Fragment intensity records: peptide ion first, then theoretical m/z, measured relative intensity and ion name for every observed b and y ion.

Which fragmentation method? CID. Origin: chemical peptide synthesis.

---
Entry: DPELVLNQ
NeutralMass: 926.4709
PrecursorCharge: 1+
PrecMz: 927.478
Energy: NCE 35
ms2:
  342.130: 80  # b_3
  374.203: 20  # y_3
  455.214: 250  # b_4
  473.272: 100  # y_4
  554.282: 1000  # b_5
  586.356: 30  # y_5
  667.366: 950  # b_6
  715.398: 20  # y_6
  781.409: 610  # b_7
  812.451: 20  # y_7

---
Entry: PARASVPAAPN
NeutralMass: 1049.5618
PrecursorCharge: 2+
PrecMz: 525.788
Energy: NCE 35
ms2:
  230.114: 510  # y_2
  301.151: 40  # y_3
  411.235: 70  # b_9 2+
  459.761: 110  # b_10 2+
  469.241: 780  # y_5
  477.262: 20  # y_10 2+
  483.267: 20  # b_5
  568.309: 30  # y_6
  582.336: 330  # b_6
  726.378: 200  # y_8
  750.426: 70  # b_8
  821.463: 1000  # b_9

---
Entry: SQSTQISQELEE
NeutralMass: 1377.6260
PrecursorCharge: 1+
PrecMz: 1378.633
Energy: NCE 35
ms2:
  532.236: 30  # b_5
  645.320: 200  # b_6
  647.288: 20  # y_5
  732.352: 50  # b_7
  734.320: 160  # y_6
  847.404: 100  # y_7
  860.411: 150  # b_8
  975.463: 70  # y_8
  989.453: 540  # b_9
  1076.511: 60  # y_9
  1102.537: 620  # b_10
  1163.543: 120  # y_10
  1231.580: 1000  # b_11

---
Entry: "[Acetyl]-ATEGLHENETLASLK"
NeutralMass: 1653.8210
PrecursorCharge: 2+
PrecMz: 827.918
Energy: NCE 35
ms2:
  260.197: 50  # y_2
  344.145: 80  # b_3
  347.229: 200  # y_3
  381.224: 40  # y_7 2+
  390.680: 20  # b_7 2+
  401.167: 370  # b_4
  418.266: 120  # y_4
  438.245: 30  # y_8 2+
  512.223: 60  # b_9 2+
  514.251: 120  # b_5
  531.350: 130  # y_5
  562.746: 60  # b_10 2+
  571.296: 620  # y_10 2+
  619.288: 90  # b_11 2+
  627.838: 210  # y_11 2+
  632.398: 280  # y_6
  651.310: 290  # b_6
  654.807: 60  # b_12 2+
  656.349: 510  # y_12 2+
  698.323: 110  # b_13 2+
  720.870: 100  # y_13 2+
  754.865: 210  # b_14 2+
  761.440: 160  # y_7
  771.394: 580  # y_14 2+
  780.352: 280  # b_7
  875.483: 410  # y_8
  894.395: 90  # b_8
  1004.526: 720  # y_9
  1023.438: 260  # b_9
  1124.485: 320  # b_10
  1141.585: 1000  # y_10
  1237.570: 160  # b_11
  1254.669: 80  # y_11
  1308.607: 260  # b_12
  1311.690: 160  # y_12
  1395.639: 110  # b_13
  1440.733: 20  # y_13
  1508.723: 50  # b_14

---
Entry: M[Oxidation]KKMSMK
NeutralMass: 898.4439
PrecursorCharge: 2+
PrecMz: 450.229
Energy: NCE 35
ms2:
  147.113: 30  # y_1
  248.617: 1000  # y_4 2+
  278.153: 100  # y_2
  404.233: 10  # b_3
  622.305: 20  # b_5
  624.321: 650  # y_5
  752.416: 320  # y_6
  753.346: 130  # b_6

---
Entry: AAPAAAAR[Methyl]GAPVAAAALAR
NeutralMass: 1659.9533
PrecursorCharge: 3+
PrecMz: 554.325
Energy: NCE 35
ms2:
  246.156: 77  # y_2
  347.703: 26  # b_8 2+
  359.240: 128  # y_3
  376.214: 103  # b_9 2+
  382.208: 26  # b_5
  411.733: 795  # b_10 2+
  420.259: 1000  # y_9 2+
  430.277: 154  # y_4
  460.259: 77  # b_11 2+
  501.314: 180  # y_5
  509.793: 180  # b_12 2+
  545.312: 256  # b_13 2+
  572.352: 180  # y_6
  580.830: 282  # b_14 2+
  604.865: 51  # y_13 2+
  616.349: 308  # b_15 2+
  640.383: 51  # y_14 2+
  643.389: 128  # y_7
  651.867: 308  # b_16 2+
  675.902: 77  # y_15 2+
  708.410: 308  # b_17 2+
  711.420: 26  # y_16 2+
  742.457: 26  # y_8
  743.928: 51  # b_18 2+
  751.421: 51  # b_9
  759.947: 180  # y_17 2+
  822.458: 462  # b_10
  839.510: 513  # y_9

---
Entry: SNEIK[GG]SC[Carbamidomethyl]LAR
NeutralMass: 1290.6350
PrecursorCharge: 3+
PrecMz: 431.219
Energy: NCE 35
ms2:
  175.119: 70  # y_1
  202.082: 220  # b_2
  246.156: 220  # y_2
  260.139: 90  # y_4 2+
  303.655: 410  # y_5 2+
  331.125: 240  # b_3
  343.677: 160  # b_5 2+
  359.240: 420  # y_3
  387.193: 200  # b_6 2+
  424.724: 1000  # y_6 2+
  444.209: 190  # b_4
  467.208: 100  # b_7 2+
  481.266: 610  # y_7 2+
  519.271: 200  # y_4
  523.750: 190  # b_8 2+
  545.787: 390  # y_8 2+
  559.269: 30  # b_9 2+
  602.809: 70  # y_9 2+
  606.303: 380  # y_5
  686.347: 80  # b_5
  773.379: 20  # b_6

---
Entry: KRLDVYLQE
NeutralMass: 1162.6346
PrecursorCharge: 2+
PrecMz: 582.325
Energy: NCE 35
ms2:
  276.119: 150  # y_2
  285.203: 30  # b_2
  388.227: 20  # b_6 2+
  389.203: 90  # y_3
  398.287: 20  # b_3
  444.769: 120  # b_7 2+
  508.798: 1000  # b_8 2+
  513.314: 220  # b_4
  518.277: 80  # y_8 2+
  552.266: 120  # y_4
  612.383: 260  # b_5
  651.335: 70  # y_5
  775.446: 300  # b_6
  879.446: 20  # y_7
  888.530: 640  # b_7
  1016.589: 70  # b_8
  1035.547: 30  # y_8

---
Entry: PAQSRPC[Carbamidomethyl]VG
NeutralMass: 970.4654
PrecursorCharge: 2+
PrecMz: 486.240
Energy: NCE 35
ms2:
  169.097: 220  # b_2
  175.108: 30  # y_2
  270.648: 10  # b_5 2+
  297.156: 230  # b_3
  319.174: 20  # b_6 2+
  335.138: 30  # y_3
  384.188: 60  # b_4
  399.190: 510  # b_7 2+
  402.195: 70  # y_7 2+
  432.191: 450  # y_4
  437.714: 30  # y_8 2+
  448.724: 1000  # b_8 2+
  540.289: 550  # b_5
  588.292: 150  # y_5
  637.342: 20  # b_6
  675.324: 600  # y_6
  797.372: 60  # b_7
  803.383: 820  # y_7
  874.420: 250  # y_8

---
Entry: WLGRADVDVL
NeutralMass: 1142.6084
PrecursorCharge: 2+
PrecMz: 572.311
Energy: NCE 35
ms2:
  231.170: 20  # y_2
  300.171: 30  # b_2
  346.197: 30  # y_3
  357.192: 10  # b_3
  399.716: 20  # b_7 2+
  445.266: 20  # y_4
  457.230: 220  # b_8 2+
  479.272: 10  # y_9 2+
  506.764: 1000  # b_9 2+
  513.293: 200  # b_4
  560.293: 380  # y_5
  699.357: 20  # b_6
  798.426: 260  # b_7
  844.452: 110  # y_8
  913.453: 240  # b_8
  1012.521: 80  # b_9

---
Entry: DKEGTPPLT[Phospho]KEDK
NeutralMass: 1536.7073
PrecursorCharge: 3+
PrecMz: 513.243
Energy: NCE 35
ms2:
  147.113: 25  # y_1
  187.090: 13  # b_3 2+
  244.129: 127  # b_2
  260.142: 13  # y_4 2+
  262.140: 190  # y_2
  266.124: 13  # b_5 2+
  350.649: 13  # y_5 2+
  363.177: 38  # b_7 2+
  373.172: 101  # b_3
  391.182: 25  # y_3
  407.191: 13  # y_6 2+
  419.719: 63  # b_8 2+
  430.193: 38  # b_4
  455.718: 266  # y_7 2+
  504.244: 1000  # y_8 2+
  519.277: 25  # y_4
  531.241: 101  # b_5
  554.768: 38  # y_9 2+
  574.273: 177  # b_10 2+
  583.279: 76  # y_10 2+
  628.294: 38  # b_6
  638.795: 519  # b_11 2+
  647.800: 190  # y_11 2+
  696.308: 114  # b_12 2+
  700.291: 38  # y_5
  711.847: 38  # y_12 2+
  725.346: 13  # b_7
  813.375: 38  # y_6
  910.428: 25  # y_7

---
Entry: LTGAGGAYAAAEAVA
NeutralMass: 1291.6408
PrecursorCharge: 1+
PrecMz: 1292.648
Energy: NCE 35
ms2:
  691.341: 20  # b_8
  762.378: 50  # b_9
  833.415: 90  # b_10
  904.452: 90  # b_11
  1033.495: 270  # b_12
  1104.532: 430  # b_13
  1203.600: 1000  # b_14